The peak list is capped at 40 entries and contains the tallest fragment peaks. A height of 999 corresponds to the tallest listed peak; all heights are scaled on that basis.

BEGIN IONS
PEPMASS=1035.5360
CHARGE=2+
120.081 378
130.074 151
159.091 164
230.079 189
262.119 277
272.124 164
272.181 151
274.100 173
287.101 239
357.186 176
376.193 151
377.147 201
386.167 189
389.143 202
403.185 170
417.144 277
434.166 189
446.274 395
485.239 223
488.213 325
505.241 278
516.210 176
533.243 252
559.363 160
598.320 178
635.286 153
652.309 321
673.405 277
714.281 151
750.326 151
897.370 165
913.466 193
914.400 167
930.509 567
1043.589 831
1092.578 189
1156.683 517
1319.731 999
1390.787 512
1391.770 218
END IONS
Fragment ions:
120.081,imm. F
159.091,imm. W
230.079,internal ND
262.119,b2
272.124,internal DGV
287.101,internal NDG
377.147,b3
386.167,internal NDGV
417.144,b4-NH3
434.166,b4
446.274,y3
485.239,internal IQEN
505.241,a5
516.210,b5-NH3
533.243,b5
559.363,y4
673.405,y5
897.370,b8-NH3
913.466,y7-NH3
914.400,b8
930.509,y7
1043.589,y8
1156.683,y9
1319.731,y10
1390.787,y11
Possible identities:
#1 FNDGVFAYIIQENLWLK (prob. 0.99)
Modifications: none; Calculated monoisotopic mass: 2069.0622 Da; Precursor mass error: -2.3 ppm; Bonds covered: 12 of 16; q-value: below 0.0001; Taxon: Sus scrofa

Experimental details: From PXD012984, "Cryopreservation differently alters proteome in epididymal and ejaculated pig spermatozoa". Organism: Sus scrofa domesticus. Sperm pellets extracted in urea/thiourea/CHAPS buffer, cleaned by 1D SDS-PAGE, in-gel trypsin digestion; nanoLC C18 180 min gradient on TripleTOF 5600, data-dependent acquisition for the spectral library and SWATH for quantification. Conditions of this sample: material: spermatozoa. Proteolysis: trypsin. The instrument used was TripleTOF 5600.